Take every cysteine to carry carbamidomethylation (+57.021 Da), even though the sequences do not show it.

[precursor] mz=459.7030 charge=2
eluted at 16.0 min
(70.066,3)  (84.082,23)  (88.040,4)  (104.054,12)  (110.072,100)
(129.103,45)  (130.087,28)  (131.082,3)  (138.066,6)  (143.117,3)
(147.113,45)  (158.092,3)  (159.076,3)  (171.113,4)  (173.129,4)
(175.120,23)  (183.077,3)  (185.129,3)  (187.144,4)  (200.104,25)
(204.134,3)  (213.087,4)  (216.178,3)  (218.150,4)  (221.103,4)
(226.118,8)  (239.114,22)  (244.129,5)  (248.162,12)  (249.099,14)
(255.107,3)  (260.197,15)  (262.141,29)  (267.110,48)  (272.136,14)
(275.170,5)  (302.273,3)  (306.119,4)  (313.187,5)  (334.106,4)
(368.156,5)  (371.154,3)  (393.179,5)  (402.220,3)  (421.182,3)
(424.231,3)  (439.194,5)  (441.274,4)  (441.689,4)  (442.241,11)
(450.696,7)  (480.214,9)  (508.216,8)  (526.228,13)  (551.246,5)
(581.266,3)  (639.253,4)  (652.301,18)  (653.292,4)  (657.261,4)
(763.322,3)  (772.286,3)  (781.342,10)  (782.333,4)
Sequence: HETASMDK
P(correct): 99%
Formula: C36H59N11O15S; Calculated mass: 917.3913 Da; Bonds covered: 7 of 7; Order taken from the database: none
What each peak is: 84.082 is imm. K-NH3 | 88.040 is imm. D | 104.054 is imm. M | 110.072 is imm. H | 129.103 is y1-H2O | 130.087 is y1-NH3 | 131.082 is int. AS-CO | 147.113 is y1 | 159.076 is int. AS | 239.114 is a2 | 244.129 is y2-H2O | 249.099 is b2-H2O | 262.141 is y2 | 267.110 is b2 | 334.106 is int. SMD | 368.156 is b3 | 393.179 is y3 | 421.182 is b4-H2O | 439.194 is b4 | 450.696 is precursor-H2O²⁺ | 480.214 is y4 | 508.216 is b5-H2O | 526.228 is b5 | 551.246 is y5 | 639.253 is b6-H2O | 652.301 is y6 | 657.261 is b6 | 763.322 is y7-H2O | 772.286 is b7 | 781.342 is y7

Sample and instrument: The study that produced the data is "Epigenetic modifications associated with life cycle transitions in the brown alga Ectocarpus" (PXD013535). The analysed material came from Ectocarpus siliculosus. Sample conditions: strain: Ec32; material: histones from isolated nuclei; extract: acid-extracted histones, SDS-PAGE gel band, protease digest. Digested with trypsin. Instrument = Q Exactive HF-X; fragmentation = HCD.